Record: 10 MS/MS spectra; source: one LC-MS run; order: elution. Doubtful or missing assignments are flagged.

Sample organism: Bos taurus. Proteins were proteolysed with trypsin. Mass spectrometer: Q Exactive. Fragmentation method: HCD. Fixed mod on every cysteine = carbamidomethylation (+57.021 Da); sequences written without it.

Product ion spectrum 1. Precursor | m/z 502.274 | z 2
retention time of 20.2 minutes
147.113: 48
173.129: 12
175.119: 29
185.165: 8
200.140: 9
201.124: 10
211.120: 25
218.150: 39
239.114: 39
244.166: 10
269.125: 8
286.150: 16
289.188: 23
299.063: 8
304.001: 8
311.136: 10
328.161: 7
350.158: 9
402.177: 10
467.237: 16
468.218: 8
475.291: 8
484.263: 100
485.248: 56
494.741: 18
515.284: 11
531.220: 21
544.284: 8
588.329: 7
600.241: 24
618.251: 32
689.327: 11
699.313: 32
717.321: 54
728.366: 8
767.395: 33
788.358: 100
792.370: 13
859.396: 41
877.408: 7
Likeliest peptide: unidentified

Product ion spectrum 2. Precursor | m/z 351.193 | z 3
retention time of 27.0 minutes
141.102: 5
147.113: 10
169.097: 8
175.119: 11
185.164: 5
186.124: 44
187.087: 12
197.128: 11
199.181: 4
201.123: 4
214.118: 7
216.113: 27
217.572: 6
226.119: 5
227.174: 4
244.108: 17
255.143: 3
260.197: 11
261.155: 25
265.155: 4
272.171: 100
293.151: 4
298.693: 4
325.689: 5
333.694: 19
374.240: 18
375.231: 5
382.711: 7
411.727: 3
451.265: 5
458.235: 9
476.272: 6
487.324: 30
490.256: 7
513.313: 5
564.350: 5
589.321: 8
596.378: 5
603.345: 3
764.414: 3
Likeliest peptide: none found

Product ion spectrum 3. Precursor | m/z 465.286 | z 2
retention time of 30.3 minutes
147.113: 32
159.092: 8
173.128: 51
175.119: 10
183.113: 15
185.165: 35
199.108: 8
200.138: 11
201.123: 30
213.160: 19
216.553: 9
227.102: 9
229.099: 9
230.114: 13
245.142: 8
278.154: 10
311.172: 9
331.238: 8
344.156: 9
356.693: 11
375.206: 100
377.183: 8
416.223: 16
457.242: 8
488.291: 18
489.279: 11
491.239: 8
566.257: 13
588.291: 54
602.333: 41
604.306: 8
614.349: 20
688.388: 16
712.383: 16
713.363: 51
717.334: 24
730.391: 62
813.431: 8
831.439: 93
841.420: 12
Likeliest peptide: not identified

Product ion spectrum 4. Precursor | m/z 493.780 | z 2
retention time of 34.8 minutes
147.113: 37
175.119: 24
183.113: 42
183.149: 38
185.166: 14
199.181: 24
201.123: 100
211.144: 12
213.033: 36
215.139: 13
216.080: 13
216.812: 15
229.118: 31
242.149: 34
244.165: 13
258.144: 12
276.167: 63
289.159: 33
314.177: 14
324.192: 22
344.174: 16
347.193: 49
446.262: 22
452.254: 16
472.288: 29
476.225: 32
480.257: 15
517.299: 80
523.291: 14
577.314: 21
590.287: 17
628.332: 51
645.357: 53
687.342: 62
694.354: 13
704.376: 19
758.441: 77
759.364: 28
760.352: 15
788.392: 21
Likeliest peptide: EVLQAVAEK 0.98
Modifications: none | Order taken from the database: E1-V2, A7-E8
Labelled peaks:
147.113: 37 <y1>
175.119: 24 <?>
183.113: 42 <?>
183.149: 38 <?>
185.166: 14 <?>
199.181: 24 <?>
201.123: 100 <a2>
211.144: 12 <?>
213.033: 36 <?>
215.139: 13 <?>
216.080: 13 <?>
216.812: 15 <?>
229.118: 31 <b2>
242.149: 34 <internal-LQ>
244.165: 13 <?>
258.144: 12 <y2-H2O>
276.167: 63 <?>
289.159: 33 <?>
314.177: 14 <y6-H2O^2>
324.192: 22 <b3-H2O>
344.174: 16 <?>
347.193: 49 <y3>
446.262: 22 <y4>
452.254: 16 <b4-H2O>
472.288: 29 <?>
476.225: 32 <?>
480.257: 15 <?>
517.299: 80 <y5>
523.291: 14 <b5-H2O>
577.314: 21 <?>
590.287: 17 <?>
628.332: 51 <y6-NH3>
645.357: 53 <y6>
687.342: 62 <?>
694.354: 13 <?>
704.376: 19 <?>
758.441: 77 <y7>
759.364: 28 <?>
760.352: 15 <?>
788.392: 21 <?>

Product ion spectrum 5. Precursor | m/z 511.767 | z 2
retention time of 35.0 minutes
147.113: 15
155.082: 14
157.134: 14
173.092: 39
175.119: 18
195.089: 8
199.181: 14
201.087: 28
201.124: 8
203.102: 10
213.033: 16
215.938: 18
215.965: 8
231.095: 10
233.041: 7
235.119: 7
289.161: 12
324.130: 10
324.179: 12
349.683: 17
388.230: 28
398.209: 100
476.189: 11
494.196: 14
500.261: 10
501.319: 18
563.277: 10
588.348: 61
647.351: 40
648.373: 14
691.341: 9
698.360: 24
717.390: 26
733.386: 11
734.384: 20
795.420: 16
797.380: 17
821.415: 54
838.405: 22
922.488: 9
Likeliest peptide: AIFQETGTR 0.85
Modifications: none | Order taken from the database: A1-I2, E5-T8
Labelled peaks:
147.113: 15 <?>
155.082: 14 <?>
157.134: 14 <a2>
173.092: 39 <?>
175.119: 18 <y1>
195.089: 8 <?>
199.181: 14 <?>
201.087: 28 <?>
201.124: 8 <?>
203.102: 10 <?>
213.033: 16 <?>
215.938: 18 <?>
215.965: 8 <?>
231.095: 10 <?>
233.041: 7 <?>
235.119: 7 <?>
289.161: 12 <?>
324.130: 10 <?>
324.179: 12 <?>
349.683: 17 <?>
388.230: 28 <?>
398.209: 100 <?>
476.189: 11 <?>
494.196: 14 <?>
500.261: 10 <?>
501.319: 18 <?>
563.277: 10 <y5>
588.348: 61 <?>
647.351: 40 <?>
648.373: 14 <?>
691.341: 9 <y6>
698.360: 24 <?>
717.390: 26 <?>
733.386: 11 <?>
734.384: 20 <?>
795.420: 16 <?>
797.380: 17 <?>
821.415: 54 <?>
838.405: 22 <y7>
922.488: 9 <?>

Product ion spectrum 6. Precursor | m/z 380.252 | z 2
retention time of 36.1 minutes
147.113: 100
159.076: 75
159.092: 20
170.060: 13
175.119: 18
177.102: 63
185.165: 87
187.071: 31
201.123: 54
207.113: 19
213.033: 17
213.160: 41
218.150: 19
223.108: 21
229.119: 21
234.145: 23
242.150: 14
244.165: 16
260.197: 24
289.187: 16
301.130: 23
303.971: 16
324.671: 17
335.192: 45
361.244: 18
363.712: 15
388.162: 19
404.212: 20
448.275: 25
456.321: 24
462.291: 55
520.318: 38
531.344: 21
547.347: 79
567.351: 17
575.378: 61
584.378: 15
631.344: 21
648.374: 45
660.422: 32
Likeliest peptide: VLVITSK 0.95
Modifications: none | Order taken from the database: none
Labelled peaks:
147.113: 100 <y1>
159.076: 75 <?>
159.092: 20 <?>
170.060: 13 <?>
175.119: 18 <?>
177.102: 63 <?>
185.165: 87 <a2>
187.071: 31 <?>
201.123: 54 <?>
207.113: 19 <?>
213.033: 17 <?>
213.160: 41 <b2>
218.150: 19 <?>
223.108: 21 <?>
229.119: 21 <?>
234.145: 23 <y2>
242.150: 14 <?>
244.165: 16 <?>
260.197: 24 <?>
289.187: 16 <?>
301.130: 23 <?>
303.971: 16 <?>
324.671: 17 <?>
335.192: 45 <y3>
361.244: 18 <?>
363.712: 15 <?>
388.162: 19 <?>
404.212: 20 <?>
448.275: 25 <y4>
456.321: 24 <?>
462.291: 55 <?>
520.318: 38 <?>
531.344: 21 <?>
547.347: 79 <y5>
567.351: 17 <?>
575.378: 61 <?>
584.378: 15 <?>
631.344: 21 <?>
648.374: 45 <?>
660.422: 32 <y6>

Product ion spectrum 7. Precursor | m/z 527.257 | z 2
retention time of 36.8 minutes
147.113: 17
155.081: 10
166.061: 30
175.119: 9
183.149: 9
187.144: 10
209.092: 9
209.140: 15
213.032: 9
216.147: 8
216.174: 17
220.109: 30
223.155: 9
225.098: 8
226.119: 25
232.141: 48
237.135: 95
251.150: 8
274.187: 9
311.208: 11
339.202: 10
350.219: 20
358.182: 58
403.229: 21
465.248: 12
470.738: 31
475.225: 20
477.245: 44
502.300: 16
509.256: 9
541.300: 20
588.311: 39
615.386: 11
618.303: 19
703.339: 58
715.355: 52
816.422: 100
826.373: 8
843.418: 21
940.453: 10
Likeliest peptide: no peptide assigned
Some peaks fit a peptide that may have been co-isolated: VHIDIGADGR, charge 2, m/z 526.78; its peaks: y1 = 175.119 | y2 = 232.141 | b2 = 237.135 | b3 = 350.219 | b4 = 465.248 | y5 = 475.225 | y6 = 588.311 | y7 = 703.339 | y8 = 816.422

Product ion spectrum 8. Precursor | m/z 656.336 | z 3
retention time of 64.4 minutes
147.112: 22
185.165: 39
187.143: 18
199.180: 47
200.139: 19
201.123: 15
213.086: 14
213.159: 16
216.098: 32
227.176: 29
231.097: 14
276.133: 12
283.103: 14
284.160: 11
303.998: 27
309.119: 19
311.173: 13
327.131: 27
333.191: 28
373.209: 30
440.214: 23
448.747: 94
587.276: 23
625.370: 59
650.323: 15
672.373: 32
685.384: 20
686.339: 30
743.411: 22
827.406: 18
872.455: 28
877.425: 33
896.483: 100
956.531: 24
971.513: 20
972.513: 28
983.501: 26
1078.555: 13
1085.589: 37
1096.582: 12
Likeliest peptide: not identified

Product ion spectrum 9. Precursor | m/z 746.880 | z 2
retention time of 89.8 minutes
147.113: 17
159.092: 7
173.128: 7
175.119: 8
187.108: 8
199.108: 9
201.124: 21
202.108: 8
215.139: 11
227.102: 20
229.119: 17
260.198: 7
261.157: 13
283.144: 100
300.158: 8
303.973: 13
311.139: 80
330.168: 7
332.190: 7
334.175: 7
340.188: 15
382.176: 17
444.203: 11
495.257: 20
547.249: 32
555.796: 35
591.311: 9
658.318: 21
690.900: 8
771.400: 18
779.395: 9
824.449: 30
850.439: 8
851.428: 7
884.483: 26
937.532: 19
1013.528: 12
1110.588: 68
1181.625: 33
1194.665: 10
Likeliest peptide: no reliable match

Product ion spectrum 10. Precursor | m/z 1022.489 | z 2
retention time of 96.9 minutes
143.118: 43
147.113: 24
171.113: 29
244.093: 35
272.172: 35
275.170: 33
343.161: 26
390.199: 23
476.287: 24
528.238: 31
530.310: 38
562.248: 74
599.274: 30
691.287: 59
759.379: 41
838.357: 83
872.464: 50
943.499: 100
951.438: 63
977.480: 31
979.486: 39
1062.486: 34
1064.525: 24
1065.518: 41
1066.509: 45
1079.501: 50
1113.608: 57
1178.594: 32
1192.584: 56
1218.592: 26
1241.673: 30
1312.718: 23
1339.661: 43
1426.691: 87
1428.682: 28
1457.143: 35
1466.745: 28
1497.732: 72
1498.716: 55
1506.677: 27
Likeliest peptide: no reliable match